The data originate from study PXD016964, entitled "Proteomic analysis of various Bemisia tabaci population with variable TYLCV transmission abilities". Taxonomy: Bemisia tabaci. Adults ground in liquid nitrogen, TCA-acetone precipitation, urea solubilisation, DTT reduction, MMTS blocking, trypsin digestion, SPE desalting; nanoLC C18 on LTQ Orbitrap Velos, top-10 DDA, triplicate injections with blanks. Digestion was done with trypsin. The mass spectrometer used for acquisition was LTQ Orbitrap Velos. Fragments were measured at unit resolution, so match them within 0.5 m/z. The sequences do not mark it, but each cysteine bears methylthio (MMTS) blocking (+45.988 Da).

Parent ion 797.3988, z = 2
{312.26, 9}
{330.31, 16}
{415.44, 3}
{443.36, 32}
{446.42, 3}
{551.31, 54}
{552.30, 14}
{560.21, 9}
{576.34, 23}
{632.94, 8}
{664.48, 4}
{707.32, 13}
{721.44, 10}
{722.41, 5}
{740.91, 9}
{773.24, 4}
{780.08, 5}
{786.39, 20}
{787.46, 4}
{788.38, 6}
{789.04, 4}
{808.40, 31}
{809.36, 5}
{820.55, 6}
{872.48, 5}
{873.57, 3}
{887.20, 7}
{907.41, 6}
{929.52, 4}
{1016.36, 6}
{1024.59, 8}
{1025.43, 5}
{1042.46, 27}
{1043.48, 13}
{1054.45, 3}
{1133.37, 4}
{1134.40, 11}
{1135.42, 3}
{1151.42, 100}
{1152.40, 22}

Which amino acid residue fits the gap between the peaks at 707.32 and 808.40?
Difference 101.08, in line with threonine (T) (residue mass 101.05).

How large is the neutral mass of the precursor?
Applying (m/z − 1.00728) × 2 yields 1592.783 Da.

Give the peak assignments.
560.21 [y5], 707.32 [y6], 808.40 [y7], 907.41 [y8], 1054.45 [y9], 1151.42 [y10], 576.34 [y10²⁺], 632.94 [y11²⁺], 740.91 [y13²⁺], 443.36 [b4], 786.39 [b7], 1016.36 [b9-H2O], 788.38 [precursor-H2O²⁺], 787.46 [b7 isotope], 809.36 [y7 isotope], 1152.40 [y10 isotope]

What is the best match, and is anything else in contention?
[Acetyl]-ASEIPFVTFNNGQK, firm

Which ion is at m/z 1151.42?
The signal at m/z 1151.42 corresponds to y10, namely the last 10 residues (PFVTFNNGQK), charge 1+.

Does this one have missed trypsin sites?
The peptide contains none.